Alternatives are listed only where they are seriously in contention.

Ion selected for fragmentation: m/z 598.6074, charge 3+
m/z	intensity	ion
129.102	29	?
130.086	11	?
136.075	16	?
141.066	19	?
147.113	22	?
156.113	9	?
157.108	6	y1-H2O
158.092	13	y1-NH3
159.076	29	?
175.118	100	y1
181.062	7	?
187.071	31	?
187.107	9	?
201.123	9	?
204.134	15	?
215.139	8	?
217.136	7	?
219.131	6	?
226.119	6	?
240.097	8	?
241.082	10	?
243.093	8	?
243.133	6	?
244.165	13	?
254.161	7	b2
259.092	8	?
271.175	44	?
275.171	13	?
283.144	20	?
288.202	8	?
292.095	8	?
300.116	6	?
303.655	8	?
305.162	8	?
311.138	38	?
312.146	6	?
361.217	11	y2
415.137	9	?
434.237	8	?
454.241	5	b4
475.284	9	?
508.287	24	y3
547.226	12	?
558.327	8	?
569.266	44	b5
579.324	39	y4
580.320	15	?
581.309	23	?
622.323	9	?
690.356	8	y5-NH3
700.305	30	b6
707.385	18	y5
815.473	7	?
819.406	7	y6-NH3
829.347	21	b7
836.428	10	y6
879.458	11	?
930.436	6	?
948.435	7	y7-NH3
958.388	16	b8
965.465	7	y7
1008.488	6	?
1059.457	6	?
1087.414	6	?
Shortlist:
#1 RPAEDMEEEQAFK[+58.0055]R	75%

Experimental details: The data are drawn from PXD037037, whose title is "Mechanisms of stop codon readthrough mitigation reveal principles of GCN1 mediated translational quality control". Species in the dataset: Caenorhabditis elegans and Homo sapiens. Enzyme used for proteolysis: trypsin. Instrument: Q Exactive HF (fragmentation by HCD).